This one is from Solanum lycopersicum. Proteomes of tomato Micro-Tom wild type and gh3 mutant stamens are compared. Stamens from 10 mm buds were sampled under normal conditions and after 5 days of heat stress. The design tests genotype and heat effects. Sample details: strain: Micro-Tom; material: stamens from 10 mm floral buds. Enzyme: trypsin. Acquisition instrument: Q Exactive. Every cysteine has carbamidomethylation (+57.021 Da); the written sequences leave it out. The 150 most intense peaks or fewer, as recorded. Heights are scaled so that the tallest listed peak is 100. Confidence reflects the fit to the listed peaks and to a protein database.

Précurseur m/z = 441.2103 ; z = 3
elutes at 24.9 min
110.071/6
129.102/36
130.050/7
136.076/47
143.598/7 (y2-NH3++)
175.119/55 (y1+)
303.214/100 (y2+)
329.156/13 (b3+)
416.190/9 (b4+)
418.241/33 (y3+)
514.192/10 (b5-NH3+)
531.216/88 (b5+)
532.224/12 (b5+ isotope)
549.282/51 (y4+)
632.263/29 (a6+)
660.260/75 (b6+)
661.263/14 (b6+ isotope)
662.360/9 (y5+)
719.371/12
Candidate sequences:
- RGDSDELMDKR | 99%
Mods: none; Molecular formula: C51H88N18O21S; Calculated mass: 1320.6092 Da; Error: -0.1 ppm; Measured neutral mass: 1320.609 Da